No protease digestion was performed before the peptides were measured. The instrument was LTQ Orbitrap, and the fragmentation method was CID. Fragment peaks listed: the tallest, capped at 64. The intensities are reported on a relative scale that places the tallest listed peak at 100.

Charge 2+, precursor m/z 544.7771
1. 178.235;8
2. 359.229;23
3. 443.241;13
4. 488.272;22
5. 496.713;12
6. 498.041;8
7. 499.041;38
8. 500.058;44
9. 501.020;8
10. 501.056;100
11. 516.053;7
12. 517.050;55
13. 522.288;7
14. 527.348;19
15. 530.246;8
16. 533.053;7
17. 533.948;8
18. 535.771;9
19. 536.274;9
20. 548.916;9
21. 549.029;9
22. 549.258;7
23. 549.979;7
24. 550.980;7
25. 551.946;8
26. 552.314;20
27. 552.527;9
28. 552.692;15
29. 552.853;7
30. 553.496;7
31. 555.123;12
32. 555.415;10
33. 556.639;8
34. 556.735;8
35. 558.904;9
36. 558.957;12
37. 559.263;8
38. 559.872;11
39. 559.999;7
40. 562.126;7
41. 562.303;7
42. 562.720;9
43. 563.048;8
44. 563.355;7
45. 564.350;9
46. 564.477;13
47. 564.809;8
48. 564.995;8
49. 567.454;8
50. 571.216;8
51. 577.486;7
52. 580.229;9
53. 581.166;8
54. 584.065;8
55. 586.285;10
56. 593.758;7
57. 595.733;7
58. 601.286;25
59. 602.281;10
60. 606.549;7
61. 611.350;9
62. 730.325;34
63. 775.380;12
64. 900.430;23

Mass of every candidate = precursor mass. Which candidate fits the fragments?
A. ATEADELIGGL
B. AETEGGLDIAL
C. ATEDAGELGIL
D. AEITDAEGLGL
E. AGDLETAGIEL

Choice D (AEITDAEGLGL).

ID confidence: high
Alternative assignments: LEAAESEGLGL, very low
Fragment assignments (top candidate): 359.229 y_4 | 488.272 y_5 | 775.380 y_8 | 530.246 b_5 | 601.286 b_6 | 730.325 b_7 | 900.430 b_9 | 535.771 parent-H2O++ | 536.274 parent-H2O++ 13C